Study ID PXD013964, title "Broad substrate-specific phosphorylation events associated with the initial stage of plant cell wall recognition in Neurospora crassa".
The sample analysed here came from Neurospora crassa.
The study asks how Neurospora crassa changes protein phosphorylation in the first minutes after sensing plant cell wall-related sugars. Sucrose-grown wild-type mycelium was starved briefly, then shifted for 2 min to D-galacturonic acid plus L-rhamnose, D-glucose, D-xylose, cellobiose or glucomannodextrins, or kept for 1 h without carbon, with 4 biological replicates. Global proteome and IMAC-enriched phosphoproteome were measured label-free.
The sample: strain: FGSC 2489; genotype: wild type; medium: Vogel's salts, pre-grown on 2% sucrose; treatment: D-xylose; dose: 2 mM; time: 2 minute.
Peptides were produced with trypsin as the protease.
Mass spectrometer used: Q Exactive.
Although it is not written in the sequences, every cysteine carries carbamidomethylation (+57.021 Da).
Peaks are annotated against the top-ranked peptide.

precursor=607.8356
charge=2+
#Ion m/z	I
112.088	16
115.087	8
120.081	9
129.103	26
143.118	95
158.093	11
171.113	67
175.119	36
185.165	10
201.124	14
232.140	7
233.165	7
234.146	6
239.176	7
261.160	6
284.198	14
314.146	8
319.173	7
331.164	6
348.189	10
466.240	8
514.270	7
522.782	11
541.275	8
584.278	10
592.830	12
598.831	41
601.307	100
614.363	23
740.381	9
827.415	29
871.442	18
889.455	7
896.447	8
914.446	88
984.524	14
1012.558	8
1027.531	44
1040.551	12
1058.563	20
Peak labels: Imm-R-NH3 (112.088), a2 (143.118), y1-NH3 (158.093), b2 (171.113), y1 (175.119), internal-IS (201.124), y2 (232.140), b3 (284.198), y3 (319.173), y9²⁺ (466.240), y10-NH3²⁺ (514.270), y10²⁺ (522.782), y6-NH3 (584.278), precursor-H2O²⁺ (598.831), y6 (601.307), b6 (614.363), y7-NH3 (740.381), y8-NH3 (827.415), y9-NH3 (914.446), a11 (1012.558), y10-NH3 (1027.531), b11 (1040.551)
Assignment: AVISSRPGQSGR (confidence 0.99)
Modified residues: none
Chemical formula: C49H87N19O17
Calculated mass: 1213.6527 Da
Error: +3.2 ppm
Explained intensity: 78%
Cleavages seen: 6 of 11
Protein match: 40S ribosomal protein S8 (NCU08500, V5IPM8)
Species: Neurospora crassa
Observed mass: 1213.657 Da
Order not fixed by the main ion series: A1-V2, S4-R6, P7-Q9